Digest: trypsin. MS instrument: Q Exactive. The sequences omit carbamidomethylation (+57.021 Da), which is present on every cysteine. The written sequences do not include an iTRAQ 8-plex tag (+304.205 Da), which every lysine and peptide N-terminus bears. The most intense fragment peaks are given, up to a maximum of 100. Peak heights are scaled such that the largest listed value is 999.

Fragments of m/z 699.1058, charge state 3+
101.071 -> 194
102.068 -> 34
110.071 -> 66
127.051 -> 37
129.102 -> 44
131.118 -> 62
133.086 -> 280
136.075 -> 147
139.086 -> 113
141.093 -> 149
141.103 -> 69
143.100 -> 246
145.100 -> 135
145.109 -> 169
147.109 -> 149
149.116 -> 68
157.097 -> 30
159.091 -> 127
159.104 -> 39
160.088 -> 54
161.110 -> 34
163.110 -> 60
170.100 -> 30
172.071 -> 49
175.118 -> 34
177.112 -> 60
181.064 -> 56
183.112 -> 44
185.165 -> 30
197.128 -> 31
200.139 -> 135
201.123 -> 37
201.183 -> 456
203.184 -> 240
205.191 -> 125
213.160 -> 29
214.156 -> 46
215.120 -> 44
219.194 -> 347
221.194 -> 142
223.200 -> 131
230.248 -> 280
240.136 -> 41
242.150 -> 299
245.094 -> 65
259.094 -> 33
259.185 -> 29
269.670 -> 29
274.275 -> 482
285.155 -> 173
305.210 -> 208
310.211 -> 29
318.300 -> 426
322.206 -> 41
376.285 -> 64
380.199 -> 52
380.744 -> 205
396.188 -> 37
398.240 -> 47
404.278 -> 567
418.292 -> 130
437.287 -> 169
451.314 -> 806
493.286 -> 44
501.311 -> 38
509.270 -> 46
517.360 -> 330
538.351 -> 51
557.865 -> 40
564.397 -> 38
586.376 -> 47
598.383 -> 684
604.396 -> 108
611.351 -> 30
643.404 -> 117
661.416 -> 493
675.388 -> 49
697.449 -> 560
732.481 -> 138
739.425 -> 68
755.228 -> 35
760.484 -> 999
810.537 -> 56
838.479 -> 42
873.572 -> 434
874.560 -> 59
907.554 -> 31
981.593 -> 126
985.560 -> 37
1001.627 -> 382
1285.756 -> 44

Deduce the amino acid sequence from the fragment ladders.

The precursor, m/z 699.1058 with charge state 3+, has neutral mass 2094.296 Da.

y ladder (C-terminus first), start = water + proton (19.018):
y1 451.314: +432.296 = K(+304.21)
y2 598.383: +147.069 = F
y3 697.449: +99.066 = V
y4 810.537: +113.088 = L/I
y6 981.593: +171.056 = tentatively G + N, order unknown
Final y -> MH+: 1113.71 = residues left unassigned

b ladder (N-terminus first), start = proton (1.007):
b1 404.278: +403.271 = V with the terminal +304.21
b2 517.360: +113.082 = L/I
b3 604.396: +87.036 = S
b4 661.416: +57.020 = G
b5 760.484: +99.068 = V
b6 873.572: +113.088 = L/I
b7 1001.627: +128.055 = Q
b 1285.756: +284.129 = tentatively F + H, order unknown

Given the precursor mass, the b ion at 1001.627 and the y ion at 981.593 break bonds that are 113.09 apart: L/I

Sequence with mass gaps: VLSGVLQL[171.056]LVFK. Each L may be isoleucine.

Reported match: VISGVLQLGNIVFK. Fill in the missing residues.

171.056 Da is GN, whose residues add up to 171.064.
Whole peptide: calculated 2094.303 Da, measured 2094.296.

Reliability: 0.99
Fragment annotation:
m/z 101.071: Imm-Q
m/z 129.102: internal GV-CO
m/z 157.097: internal GV
m/z 172.071: internal GN
m/z 183.112: internal IS-H2O
m/z 185.165: internal VL-CO
m/z 201.123: internal IS
m/z 213.160: internal VL
m/z 214.156: internal LQ-CO
m/z 242.150: internal LQ
m/z 285.155: internal LGN
m/z 305.210: cleaved tag
m/z 376.285: a1+
m/z 398.240: internal GVLQ
m/z 404.278: b1+
m/z 451.314: y1+
m/z 517.360: b2+
m/z 586.376: b3-H2O+
m/z 598.383: y2+
m/z 604.396: b3+
m/z 643.404: b4-H2O+
m/z 661.416: b4+
m/z 697.449: y3+
m/z 760.484: b5+
m/z 810.537: y4+
m/z 873.572: b6+
m/z 907.554: y5-NH3+
m/z 981.593: y6+
m/z 1001.627: b7+
m/z 1285.756: b10+